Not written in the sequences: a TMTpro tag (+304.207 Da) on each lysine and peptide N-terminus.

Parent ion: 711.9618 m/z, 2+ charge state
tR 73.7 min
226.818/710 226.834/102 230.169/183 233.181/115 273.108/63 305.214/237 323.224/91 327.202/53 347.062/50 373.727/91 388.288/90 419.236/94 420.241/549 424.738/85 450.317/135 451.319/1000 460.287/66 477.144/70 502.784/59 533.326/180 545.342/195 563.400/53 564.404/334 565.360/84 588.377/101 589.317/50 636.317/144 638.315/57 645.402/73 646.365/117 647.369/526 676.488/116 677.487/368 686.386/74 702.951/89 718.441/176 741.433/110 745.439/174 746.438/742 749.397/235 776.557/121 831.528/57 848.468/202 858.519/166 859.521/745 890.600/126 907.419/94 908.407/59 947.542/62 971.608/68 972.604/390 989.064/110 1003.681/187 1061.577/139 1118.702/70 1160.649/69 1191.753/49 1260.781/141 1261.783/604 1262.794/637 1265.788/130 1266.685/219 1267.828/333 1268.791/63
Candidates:
  DINVLIK: 0.95
Monoisotopic mass: 1421.9103 Da
Error: -0.9 ppm
Share of listed intensity explained: 46%
Backbone bonds with an ion: 6 of 6
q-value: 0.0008
Protein's organism: Bdellovibrio bacteriovorus
Residues whose order the peaks leave open: none
Matched peaks: y1 +K = 451.319, y2 +I = 564.404, y3 +L = 677.487, y4 +V = 776.557, y5 +N = 890.600, y6 +I = 1003.681, b1 +D = 420.241, b2 +I = 533.326, b3 +N = 647.369, b4 +V = 746.438, b5 +L = 859.521, b6 +I = 972.604, a4 = 718.441, a5 = 831.528, precursor-H2O^2 = 702.951, int. INV = 327.202, intact tag = 305.214
Further peaks fit a co-eluting peptide: ESDLVVGGVLITGHK (3+), giving y2 = 588.377, b3 = 636.317, y3 = 645.402, b4 = 749.397, b5 = 848.468, b6 = 947.542, b8 = 1061.577, b9 = 1160.649

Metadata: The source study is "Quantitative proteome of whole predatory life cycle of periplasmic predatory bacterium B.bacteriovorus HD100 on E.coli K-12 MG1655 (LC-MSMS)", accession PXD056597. The sample analysed here came from Bdellovibrio bacteriovorus HD100. Sample conditions: strain: HD100 and K-12 MG1655; material: cell pellet; genotype: wild type; medium: Ca/HEPES buffer. Digest: trypsin. The measurements were made on Orbitrap Fusion Lumos.